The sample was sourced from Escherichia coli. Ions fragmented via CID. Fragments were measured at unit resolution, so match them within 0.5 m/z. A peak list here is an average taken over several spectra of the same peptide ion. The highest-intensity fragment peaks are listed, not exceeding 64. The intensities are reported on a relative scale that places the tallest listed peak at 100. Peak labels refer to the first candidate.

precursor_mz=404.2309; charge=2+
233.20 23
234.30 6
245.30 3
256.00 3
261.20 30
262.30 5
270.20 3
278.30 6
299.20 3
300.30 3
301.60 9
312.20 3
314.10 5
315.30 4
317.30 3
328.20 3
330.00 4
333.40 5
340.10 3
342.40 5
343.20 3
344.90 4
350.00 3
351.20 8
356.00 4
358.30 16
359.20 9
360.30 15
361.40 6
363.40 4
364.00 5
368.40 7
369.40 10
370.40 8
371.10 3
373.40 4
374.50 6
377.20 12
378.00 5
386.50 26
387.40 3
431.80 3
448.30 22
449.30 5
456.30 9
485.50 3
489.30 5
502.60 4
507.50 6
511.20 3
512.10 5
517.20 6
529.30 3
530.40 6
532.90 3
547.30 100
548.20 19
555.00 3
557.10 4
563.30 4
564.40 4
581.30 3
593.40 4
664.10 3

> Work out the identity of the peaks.
377.20 is y3 +VCR, 448.30 is y4 +A, 547.30 is y5 +V, 261.20 is b2 +LF, 360.30 is b3 +V, 530.40 is b5 +AV, 233.20 is a2, 449.30 is y4 isotope, 548.20 is y5 isotope

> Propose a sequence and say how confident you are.
LFVAVCR
How sure: 0.90

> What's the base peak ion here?
The ion at m/z 547.30 is y5, corresponding to the last 5 residues (VAVCR), charge 1+.

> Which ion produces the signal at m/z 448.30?
The peak at m/z 448.30 comes from y4, that is, the last 4 residues (AVCR), charge 1+.